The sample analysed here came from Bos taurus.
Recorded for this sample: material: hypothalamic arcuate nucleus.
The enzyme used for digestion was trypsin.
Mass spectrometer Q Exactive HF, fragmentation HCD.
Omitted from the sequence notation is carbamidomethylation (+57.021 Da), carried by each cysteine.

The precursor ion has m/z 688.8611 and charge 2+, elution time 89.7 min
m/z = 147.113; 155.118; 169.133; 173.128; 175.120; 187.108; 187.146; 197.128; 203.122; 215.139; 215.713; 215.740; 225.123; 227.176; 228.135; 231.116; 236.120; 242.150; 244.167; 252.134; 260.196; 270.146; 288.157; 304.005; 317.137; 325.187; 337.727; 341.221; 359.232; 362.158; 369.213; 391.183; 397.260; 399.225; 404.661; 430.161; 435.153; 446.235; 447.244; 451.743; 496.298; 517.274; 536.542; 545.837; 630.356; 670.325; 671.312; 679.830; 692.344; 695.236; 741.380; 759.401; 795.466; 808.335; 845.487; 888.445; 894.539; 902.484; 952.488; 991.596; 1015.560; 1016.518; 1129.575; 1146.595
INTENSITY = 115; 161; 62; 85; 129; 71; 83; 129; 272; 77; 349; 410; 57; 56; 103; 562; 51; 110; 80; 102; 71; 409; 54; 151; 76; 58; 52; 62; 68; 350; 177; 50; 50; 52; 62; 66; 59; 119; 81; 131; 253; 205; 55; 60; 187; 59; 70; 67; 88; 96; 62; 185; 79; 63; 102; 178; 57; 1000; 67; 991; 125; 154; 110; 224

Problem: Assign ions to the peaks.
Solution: y1 = 147.113, y3 = 391.183, y6 = 692.344, y8 = 902.484, y8++ = 451.743, y9 = 1015.560, b2 = 231.116, b3 = 362.158, y10-NH3 = 1129.575, a2 = 203.122, int(PLST) = 399.225

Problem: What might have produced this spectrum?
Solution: VMMLPLSTIEDK (0.99)

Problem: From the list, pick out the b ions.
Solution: b2 and b3.

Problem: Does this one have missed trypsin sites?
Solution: None were missed.

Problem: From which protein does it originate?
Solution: Artiodactyl-specific sub-telomeric protein (LOC508098, B3VNC2), residues 110 to 121.